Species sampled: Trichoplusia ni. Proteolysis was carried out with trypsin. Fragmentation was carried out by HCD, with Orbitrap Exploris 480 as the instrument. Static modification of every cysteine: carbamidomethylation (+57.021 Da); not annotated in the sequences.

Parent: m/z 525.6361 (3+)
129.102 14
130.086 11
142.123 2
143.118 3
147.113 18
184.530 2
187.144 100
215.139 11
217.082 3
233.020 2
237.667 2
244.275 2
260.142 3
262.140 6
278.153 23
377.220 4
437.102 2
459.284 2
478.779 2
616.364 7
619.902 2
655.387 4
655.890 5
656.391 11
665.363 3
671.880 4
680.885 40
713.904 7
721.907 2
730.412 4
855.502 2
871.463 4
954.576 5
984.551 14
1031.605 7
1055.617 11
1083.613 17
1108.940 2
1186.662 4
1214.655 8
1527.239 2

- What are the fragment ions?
  y1 at 147.113, y2 at 278.153, y3 at 377.220, y8²⁺ at 459.284, y9 at 1031.605, y11²⁺ at 616.364, y12²⁺ at 680.885, b2 at 215.139, y1-H2O at 129.102, y1-NH3 at 130.086, y2-H2O at 260.142, y12-H2O²⁺ at 671.880, a2 at 187.144, int(ES) at 217.082

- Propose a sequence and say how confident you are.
  TIESINSRLALVMK (99%)

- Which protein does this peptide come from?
  Large ribosomal subunit protein eL30 (LOC113492671, A0A7E5VCP5), residues 10 to 23.